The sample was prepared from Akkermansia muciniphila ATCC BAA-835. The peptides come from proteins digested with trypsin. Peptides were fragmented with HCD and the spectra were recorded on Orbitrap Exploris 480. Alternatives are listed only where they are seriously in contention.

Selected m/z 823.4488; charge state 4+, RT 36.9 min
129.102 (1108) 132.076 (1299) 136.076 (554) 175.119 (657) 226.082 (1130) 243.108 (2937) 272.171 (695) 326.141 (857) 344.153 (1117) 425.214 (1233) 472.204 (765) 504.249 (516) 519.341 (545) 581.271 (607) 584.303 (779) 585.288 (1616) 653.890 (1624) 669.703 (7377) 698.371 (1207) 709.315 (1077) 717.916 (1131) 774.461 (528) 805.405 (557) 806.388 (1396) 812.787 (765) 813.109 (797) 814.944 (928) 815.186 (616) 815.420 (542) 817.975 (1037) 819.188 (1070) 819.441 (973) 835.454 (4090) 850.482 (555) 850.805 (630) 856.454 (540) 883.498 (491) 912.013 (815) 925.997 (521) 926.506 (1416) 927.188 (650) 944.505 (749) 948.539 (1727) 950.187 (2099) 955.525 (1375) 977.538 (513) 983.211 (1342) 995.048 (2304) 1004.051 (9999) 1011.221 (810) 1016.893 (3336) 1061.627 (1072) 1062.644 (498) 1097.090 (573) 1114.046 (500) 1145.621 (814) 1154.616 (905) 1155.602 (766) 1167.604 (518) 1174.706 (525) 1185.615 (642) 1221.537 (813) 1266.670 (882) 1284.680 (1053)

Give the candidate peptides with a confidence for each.
* NQTVADIIKDSVPSGMSIQPGDRVQLLRPR (confident, 99%)

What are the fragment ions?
{"y18²⁺": 1004.051, "y18³⁺": 669.703, "y28³⁺": 1016.893, "b2": 243.108, "y18-H2O²⁺": 995.048, "y26³⁺": 950.187, "y11²⁺": 653.890, "y25³⁺": 926.506, "y17²⁺": 955.525, "y27³⁺": 983.211, "b4-H2O": 425.214, "y12²⁺": 717.916, "b2-NH3": 226.082, "b3": 344.153, "precursor-NH3⁴⁺": 819.188, "b12": 1284.680, "y14²⁺": 817.975, "precursor-NH3⁴⁺ isotope": 819.441, "y21²⁺": 1154.616, "b12-H2O": 1266.670, "y16²⁺": 912.013, "y21-H2O²⁺": 1145.621, "b11-H2O²⁺": 584.303, "y22³⁺": 812.787, "y2": 272.171, "y1": 175.119, "b11": 1185.615, "y20²⁺": 1097.090, "y23³⁺": 850.482, "y8²⁺": 519.341, "y13²⁺": 774.461, "b11-H2O": 1167.604, "y15²⁺": 883.498}

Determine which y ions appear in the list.
y1, y2, y8, y11, y12, y13, y14, y15, y16, y17, y18, y20, y21, y22, y23, y25, y26, y27 and y28.